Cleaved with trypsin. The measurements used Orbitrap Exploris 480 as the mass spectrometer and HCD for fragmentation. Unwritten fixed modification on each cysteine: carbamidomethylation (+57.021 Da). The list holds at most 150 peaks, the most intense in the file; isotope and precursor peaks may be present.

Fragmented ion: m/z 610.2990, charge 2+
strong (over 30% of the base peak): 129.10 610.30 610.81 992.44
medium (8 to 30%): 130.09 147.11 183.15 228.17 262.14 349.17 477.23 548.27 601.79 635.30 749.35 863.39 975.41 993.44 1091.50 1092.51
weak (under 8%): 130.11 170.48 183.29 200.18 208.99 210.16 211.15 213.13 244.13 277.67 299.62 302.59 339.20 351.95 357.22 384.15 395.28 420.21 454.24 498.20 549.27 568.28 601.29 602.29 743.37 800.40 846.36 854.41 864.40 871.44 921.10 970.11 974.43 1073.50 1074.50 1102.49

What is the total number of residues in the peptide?
A total of 12 residues.

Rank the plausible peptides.
KVENNSAGASDK [99%]

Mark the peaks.
129.10 y1-18 | 130.09 y1-17 | 130.11 y1-18 iso1 | 147.11 y1 | 200.18 a2 | 210.16 b2-18 | 211.15 b2-17 | 228.17 b2 | 244.13 y2-18 | 262.14 y2 | 339.20 b3-18 | 349.17 y3 | 357.22 b3 | 420.21 y4 | 454.24 b4-17 | 477.23 y5 | 548.27 y6 | 549.27 y6 iso1 | 568.28 b5-17 | 601.29 precursor-18^2+ | 601.79 precursor-17^2+ | 602.29 precursor-17^2+ iso1 | 610.30 precursor^2+ | 610.81 precursor^2+ iso1 | 635.30 y7 | 743.37 b7 | 749.35 y8 | 800.40 b8 | 846.36 y9-17 | 854.41 b9-17 | 863.39 y9 | 864.40 y9 iso1 | 871.44 b9 | 974.43 y10-18 | 975.41 y10-17 | 992.44 y10 | 993.44 y10 iso1 | 1073.50 b11 | 1074.50 b11 iso1 | 1091.50 y11 | 1092.51 y11 iso1